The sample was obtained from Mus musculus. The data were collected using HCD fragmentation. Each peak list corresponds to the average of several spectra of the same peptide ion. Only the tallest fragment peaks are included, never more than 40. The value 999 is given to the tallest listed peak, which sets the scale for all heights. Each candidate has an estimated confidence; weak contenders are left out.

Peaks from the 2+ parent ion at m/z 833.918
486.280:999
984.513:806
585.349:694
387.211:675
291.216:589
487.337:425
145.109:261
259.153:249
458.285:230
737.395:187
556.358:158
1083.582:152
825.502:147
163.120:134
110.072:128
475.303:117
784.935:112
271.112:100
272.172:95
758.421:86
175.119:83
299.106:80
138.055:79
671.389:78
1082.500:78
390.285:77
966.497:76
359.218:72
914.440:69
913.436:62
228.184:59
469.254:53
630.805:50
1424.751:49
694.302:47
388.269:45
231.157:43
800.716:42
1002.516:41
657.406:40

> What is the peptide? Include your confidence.
(itraq4)-NQVVPESDS(ph)PVK(itraq4) [very strong, 98%]

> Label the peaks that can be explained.
145.109 cleaved tag | 231.157 a1 | 259.153 b1 | 291.216 y1 | 359.218 a2 | 387.211 b2 | 390.285 y2 | 458.285 a3 | 469.254 b3-NH3 | 486.280 b3 | 487.337 y3 | 556.358 y4-H3PO4 | 585.349 b4 | 671.389 y5-H3PO4 | 758.421 y6-H3PO4 | 784.935 precursor-H3PO4^2 | 984.513 y8-H3PO4 | 1082.500 y8 | 1083.582 y9-H3PO4

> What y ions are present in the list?
y1, y2, y3 and y8.

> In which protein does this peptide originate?
DNA ligase 1 (Lig1, P37913), residues 43 to 54.

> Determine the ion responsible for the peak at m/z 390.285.
m/z 390.285 corresponds to y2, i.e. the last 2 residues (VK), charge 1+.